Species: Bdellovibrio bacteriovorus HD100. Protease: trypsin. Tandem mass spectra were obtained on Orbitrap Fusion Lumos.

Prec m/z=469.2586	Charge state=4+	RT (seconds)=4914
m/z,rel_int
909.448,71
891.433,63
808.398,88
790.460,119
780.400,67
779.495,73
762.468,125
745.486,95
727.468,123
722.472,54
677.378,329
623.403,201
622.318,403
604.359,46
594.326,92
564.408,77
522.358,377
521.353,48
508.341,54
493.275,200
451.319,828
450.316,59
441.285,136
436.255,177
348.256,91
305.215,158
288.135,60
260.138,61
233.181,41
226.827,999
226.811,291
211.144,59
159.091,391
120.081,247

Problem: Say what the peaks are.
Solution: 159.09 (imm. W); 260.14 (WT-CO internal); 288.14 (WT internal); 305.22 (whole tag); 436.26 (b1); 451.32 (y1); 493.28 (b2); 522.36 (y2); 594.33 (a3); 622.32 (b3); 623.40 (y3); 722.47 (y4); 762.47 (y5-NH3); 779.50 (y5); 780.40 (a4); 808.40 (b4); 891.43 (b5-H2O); 909.45 (b5)

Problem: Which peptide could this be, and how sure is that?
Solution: [TMTpro]-MGEWTWGVTAK[TMTpro]
Certainty: 0.99
Not ruled out: none in contention

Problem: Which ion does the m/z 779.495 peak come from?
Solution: The ion y5 gives the peak at m/z 779.495; it corresponds to the last 5 residues (GVTAK), charge 1+.

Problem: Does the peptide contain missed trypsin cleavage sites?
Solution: Count: 0.

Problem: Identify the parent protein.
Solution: Major outer membrane protein (Bd0427, Q6MQN4), residues 125 to 135.